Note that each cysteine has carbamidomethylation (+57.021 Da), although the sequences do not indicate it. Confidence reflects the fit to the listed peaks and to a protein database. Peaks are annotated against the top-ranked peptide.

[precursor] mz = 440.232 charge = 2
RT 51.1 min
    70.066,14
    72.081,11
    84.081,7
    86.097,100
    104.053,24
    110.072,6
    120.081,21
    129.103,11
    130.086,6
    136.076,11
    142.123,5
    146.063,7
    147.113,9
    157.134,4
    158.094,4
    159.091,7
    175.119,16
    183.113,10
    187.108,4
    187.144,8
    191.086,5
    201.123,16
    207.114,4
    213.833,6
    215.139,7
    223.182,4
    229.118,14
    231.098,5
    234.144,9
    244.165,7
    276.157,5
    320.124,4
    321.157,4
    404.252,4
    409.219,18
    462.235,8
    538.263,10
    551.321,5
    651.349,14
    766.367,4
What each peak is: 175.119: y1 +R, 409.219: y3 +AY, 538.263: y4 +E, 651.349: y5 +L, 766.367: y6 +D, 229.118: b2 +LD, 158.094: y1-NH3, 321.157: y2-NH3, 201.123: a2, 86.097: Imm-L/I, 136.076: Imm-Y
First choice: LDLEAYR (0.99)
Elemental formula: C39H62N10O13
Monoisotopic mass: 878.4498 Da
Bond coverage: 5 of 6
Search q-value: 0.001
Source protein: Telomeric repeat-binding factor 2-interacting protein 1 (Terf2ip, Q91VL8)
Residues the ladder does not order: A5-Y6

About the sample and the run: The study's record names Bos taurus and Mus musculus. Conditions of this sample: material: retina serial section; section number: 6. The sample was digested using trypsin. Instrument: Q Exactive HF (fragmentation by HCD).